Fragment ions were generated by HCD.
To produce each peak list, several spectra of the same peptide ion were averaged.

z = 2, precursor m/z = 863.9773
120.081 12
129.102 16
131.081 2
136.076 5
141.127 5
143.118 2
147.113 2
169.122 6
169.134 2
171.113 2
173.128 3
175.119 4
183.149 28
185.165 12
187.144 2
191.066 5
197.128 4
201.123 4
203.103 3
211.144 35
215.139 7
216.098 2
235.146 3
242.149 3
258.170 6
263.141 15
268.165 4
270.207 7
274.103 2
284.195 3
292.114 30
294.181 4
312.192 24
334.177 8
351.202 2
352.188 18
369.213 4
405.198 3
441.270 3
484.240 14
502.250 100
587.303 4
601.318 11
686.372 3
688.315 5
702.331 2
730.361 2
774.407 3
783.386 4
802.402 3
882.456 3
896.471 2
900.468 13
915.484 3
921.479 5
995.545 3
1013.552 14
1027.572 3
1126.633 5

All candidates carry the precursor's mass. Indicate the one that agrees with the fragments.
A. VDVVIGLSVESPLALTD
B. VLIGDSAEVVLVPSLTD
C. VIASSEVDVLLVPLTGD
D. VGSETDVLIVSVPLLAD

C
In terms of matched b and y ions, the counts are 0 for A, 0 for B, 11 for C and 2 for D.

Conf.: 99%
Peak assignments: 191.066 (y2); 292.114 (y3); 405.198 (y4); 502.250 (y5); 601.318 (y6); 284.195 (b3); 587.303 (b6); 686.372 (b7); 900.468 (b9); 1013.552 (b10); 1126.633 (b11); 274.103 (y3-H2O); 484.240 (y5-H2O); 783.386 (b8-H2O); 882.456 (b9-H2O); 995.545 (b10-H2O); 185.165 (a2); 169.134 (VP-CO internal); 183.149 (PL-CO internal); 187.144 (LT-CO internal); 197.128 (VP internal); 211.144 (PL internal); 215.139 (LT internal); 294.181 (PLT-H2O internal); 312.192 (PLT internal); 369.213 (PLTG internal); 441.270 (DVLL internal)